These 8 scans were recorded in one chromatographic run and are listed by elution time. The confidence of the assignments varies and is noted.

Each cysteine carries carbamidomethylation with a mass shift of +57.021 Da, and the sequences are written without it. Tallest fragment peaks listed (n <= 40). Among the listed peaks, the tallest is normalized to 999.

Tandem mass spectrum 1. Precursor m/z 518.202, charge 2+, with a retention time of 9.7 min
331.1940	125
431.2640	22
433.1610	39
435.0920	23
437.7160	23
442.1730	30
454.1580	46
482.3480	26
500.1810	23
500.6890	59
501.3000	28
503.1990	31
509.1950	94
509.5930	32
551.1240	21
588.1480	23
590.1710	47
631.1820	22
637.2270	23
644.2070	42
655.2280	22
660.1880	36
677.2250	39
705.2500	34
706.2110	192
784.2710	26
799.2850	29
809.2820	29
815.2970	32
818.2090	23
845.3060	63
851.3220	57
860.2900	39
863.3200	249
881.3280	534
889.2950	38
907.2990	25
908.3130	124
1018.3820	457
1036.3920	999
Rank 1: GPPEDGVPSK with an iron(III) ion in place of three protons (+52.911 Da); the site is not settled (probable)
Fragment annotation:
- y3 +PSK, 331.1940
- y6 +D[Cation:Fe]GV, 655.2280
- y7 +E, 784.2710
- y8 +P, 881.3280
- b9, 889.2950
- y6-H2O, 637.2270
- y8-H2O, 863.3200
- parent-H2O 2+, 509.1950

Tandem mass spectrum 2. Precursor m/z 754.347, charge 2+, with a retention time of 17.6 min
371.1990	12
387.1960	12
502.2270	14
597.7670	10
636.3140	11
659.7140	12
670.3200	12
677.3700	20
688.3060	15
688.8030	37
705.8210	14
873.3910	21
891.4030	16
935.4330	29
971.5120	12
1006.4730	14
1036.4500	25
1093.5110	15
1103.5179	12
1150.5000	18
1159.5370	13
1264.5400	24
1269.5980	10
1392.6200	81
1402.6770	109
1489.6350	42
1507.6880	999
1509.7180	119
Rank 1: AGLEMAHYYGGNKP (probable)
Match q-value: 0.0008
Order taken from the database: A1-E4, H7-Y8
Fragment annotation:
- y8, 935.4330
- y9 +A, 1006.4730
- b4, 371.1990
- b5 +M, 502.2270
- b8 +AHY, 873.3910
- b9 +Y, 1036.4500
- b11 +GG, 1150.5000
- b12 +N, 1264.5400
- b13 +K, 1392.6200
- b13-NH3 2+, 688.3060
- parent, 1507.6880

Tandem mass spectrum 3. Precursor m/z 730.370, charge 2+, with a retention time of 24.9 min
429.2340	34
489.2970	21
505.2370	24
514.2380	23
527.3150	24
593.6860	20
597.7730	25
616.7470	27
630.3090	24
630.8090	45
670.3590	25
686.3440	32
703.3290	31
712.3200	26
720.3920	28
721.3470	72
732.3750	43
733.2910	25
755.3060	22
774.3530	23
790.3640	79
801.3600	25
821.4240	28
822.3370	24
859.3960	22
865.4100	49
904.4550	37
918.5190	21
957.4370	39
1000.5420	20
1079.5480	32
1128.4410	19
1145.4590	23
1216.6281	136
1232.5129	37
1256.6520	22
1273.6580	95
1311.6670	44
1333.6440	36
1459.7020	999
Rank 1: not identified

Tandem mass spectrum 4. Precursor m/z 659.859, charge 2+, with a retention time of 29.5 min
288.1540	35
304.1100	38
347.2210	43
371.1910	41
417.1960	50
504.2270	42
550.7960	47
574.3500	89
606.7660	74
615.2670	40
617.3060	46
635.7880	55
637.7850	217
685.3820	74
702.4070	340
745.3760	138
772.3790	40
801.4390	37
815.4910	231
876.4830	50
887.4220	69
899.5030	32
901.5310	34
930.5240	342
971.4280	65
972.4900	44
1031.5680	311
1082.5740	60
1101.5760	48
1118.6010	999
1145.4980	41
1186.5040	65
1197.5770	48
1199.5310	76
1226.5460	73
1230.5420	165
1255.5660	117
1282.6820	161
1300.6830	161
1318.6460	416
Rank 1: SISTDIQNLSIK (confident)
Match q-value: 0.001
Order taken from the database: S1-I2, N8-L9, S10-K12
Fragment annotation:
- y3 +SIK, 347.2210
- y5 +NL, 574.3500
- y6 +Q, 702.4070
- y7 +I, 815.4910
- y8 +D, 930.5240
- y9 +T, 1031.5680
- y10 +S, 1118.6010
- b3 +SIS, 288.1540
- b5 +TD, 504.2270
- b6 +I, 617.3060
- b7 +Q, 745.3760
- b9 +NL, 972.4900
- y6-NH3, 685.3820
- y10-NH3, 1101.5760
- y10-H2O 2+, 550.7960
- b4-H2O, 371.1910
- internal-STD, 304.1100
- internal-ISTD, 417.1960

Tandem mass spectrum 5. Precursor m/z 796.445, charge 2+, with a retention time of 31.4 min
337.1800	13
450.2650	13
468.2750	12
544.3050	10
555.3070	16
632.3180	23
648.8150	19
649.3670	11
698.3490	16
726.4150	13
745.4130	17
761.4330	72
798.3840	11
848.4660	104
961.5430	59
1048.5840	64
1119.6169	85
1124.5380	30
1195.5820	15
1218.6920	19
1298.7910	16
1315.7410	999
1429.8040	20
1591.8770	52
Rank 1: YIPVASLSPTTTLTK (confident)
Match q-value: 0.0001
Order taken from the database: Y1-I2, P9-K15
Fragment annotation:
- y7, 761.4330
- y8 +S, 848.4660
- y9 +L, 961.5430
- y10 +S, 1048.5840
- y11 +A, 1119.6169
- y12 +V, 1218.6920
- y13 +P, 1315.7410
- b5, 544.3050
- y13-H2O 2+, 649.3670
- b7-H2O, 726.4150
- parent, 1591.8770
- internal-PVASL, 468.2750
- internal-PVASLS, 555.3070

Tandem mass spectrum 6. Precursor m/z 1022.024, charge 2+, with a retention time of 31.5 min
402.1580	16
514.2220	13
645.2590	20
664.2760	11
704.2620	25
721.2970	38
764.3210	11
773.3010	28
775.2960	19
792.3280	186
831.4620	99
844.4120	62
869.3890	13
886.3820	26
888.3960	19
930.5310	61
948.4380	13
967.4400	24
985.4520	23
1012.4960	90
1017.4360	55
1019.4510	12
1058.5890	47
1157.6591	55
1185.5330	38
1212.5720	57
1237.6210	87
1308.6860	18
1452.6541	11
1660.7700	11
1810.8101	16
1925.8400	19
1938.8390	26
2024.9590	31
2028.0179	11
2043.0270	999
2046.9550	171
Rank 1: DQGSGAEQIVQVGQGTVTLR (probable)
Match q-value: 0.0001
Order taken from the database: D1-Q8, G13-R20
Fragment annotation:
- y8, 831.4620
- y9 +V, 930.5310
- y10 +Q, 1058.5890
- y11 +V, 1157.6591
- b8, 773.3010
- b9 +I, 886.3820
- b10 +V, 985.4520
- b12 +QV, 1212.5720
- b10-H2O, 967.4400
- parent, 2043.0270

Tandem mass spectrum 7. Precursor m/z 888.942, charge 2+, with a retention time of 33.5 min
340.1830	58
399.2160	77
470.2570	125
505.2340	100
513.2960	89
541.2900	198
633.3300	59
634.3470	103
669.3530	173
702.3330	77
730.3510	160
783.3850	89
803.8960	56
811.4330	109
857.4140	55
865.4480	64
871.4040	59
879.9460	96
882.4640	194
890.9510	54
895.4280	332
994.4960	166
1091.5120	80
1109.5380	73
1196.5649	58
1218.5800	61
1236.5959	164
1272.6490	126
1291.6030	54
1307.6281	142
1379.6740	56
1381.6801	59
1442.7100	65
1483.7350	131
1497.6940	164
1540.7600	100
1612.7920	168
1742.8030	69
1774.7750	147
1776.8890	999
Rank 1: GLEVAAQNVFDKPNGAF (confident)
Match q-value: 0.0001
Order taken from the database: G1-L2, E3-V4, F10-D11, P13-N14, A16-F17
Fragment annotation:
- y5, 505.2340
- y6 +K, 633.3300
- y8 +FD, 895.4280
- y9 +V, 994.4960
- y11 +QN, 1236.5959
- y12 +A, 1307.6281
- y15 2+ +EVA, 803.8960
- b4, 399.2160
- b5 +A, 470.2570
- b6 +A, 541.2900
- b7 +Q, 669.3530
- b8 +N, 783.3850
- b9 +V, 882.4640
- b12 +FDK, 1272.6490
- b14 +PN, 1483.7350
- b15 +G, 1540.7600
- y7-H2O, 730.3510
- y10-NH3, 1091.5120
- y11-H2O, 1218.5800
- b9-NH3, 865.4480
- a6, 513.2960
- parent-H2O 2+, 879.9460
- parent, 1776.8890

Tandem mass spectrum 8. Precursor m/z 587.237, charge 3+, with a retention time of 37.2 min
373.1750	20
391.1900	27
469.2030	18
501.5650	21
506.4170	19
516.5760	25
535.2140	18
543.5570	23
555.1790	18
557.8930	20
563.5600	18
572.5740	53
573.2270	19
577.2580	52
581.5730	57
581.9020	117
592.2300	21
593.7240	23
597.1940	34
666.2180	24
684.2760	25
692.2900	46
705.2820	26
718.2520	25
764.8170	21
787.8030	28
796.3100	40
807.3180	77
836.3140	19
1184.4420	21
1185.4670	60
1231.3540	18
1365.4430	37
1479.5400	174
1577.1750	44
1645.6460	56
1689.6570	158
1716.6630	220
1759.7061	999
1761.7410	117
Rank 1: APLLEQFTDDWESR with an iron(III) ion in place of three protons (+52.911 Da) (unlocalised) (possible)
Fragment annotation:
- y3 +ESR, 391.1900
- y5 +DW, 692.2900
- y6 +D, 807.3180
- y10, 1365.4430
- y12 2+ +LL, 796.3100
- y13 3+ +P, 563.5600
- y3-H2O, 373.1750
- y12-NH3 2+, 787.8030
- y13-NH3 2+, 836.3140
- parent, 1759.7061

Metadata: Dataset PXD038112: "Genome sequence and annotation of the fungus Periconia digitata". Sample species: Periconia digitata. The sample: strain: Y3 (CNCM I-4278); material: mycelium. The peptides result from digestion with trypsin. Source instrument: timsTOF Pro.